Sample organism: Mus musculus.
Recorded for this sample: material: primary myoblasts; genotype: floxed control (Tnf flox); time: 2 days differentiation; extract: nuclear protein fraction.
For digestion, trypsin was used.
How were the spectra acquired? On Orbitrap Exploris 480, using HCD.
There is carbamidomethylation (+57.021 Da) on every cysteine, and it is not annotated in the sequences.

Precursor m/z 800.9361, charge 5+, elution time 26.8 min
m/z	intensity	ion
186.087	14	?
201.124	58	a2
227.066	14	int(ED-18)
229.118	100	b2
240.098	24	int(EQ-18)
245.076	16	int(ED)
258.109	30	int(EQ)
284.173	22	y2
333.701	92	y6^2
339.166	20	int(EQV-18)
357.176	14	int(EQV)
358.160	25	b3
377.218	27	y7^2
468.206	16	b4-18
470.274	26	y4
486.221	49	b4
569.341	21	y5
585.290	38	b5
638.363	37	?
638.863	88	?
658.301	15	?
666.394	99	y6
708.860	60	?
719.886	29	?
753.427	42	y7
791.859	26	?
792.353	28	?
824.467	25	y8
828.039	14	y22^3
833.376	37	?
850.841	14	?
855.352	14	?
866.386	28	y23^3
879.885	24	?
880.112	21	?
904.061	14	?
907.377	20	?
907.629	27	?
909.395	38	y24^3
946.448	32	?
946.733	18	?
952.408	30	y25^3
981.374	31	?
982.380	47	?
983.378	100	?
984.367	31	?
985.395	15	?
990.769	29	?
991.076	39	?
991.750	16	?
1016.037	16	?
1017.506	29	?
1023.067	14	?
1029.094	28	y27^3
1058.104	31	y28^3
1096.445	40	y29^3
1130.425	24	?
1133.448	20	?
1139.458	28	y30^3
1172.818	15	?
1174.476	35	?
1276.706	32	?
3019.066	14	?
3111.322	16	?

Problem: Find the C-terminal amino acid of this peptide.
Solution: K, lysine.

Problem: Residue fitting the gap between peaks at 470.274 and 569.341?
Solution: The gap amounts to 99.067; the matching residue is valine (V) at residue mass 99.068.

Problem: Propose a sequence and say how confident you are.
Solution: VEEQVEDSDDEEDDDSHDDEEERESTIASPVSVHK
Conf.: 99%
Other possibilities: none in contention

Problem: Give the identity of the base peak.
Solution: The ion at m/z 229.118 is b2, corresponding to the first 2 residues (VE), charge 1+.

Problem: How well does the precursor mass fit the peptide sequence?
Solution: The error is +1.7 ppm relative to the theoretical m/z of 800.9347.

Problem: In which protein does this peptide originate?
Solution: RNA-binding protein 28 (Rbm28, Q8CGC6), residues 224 to 258.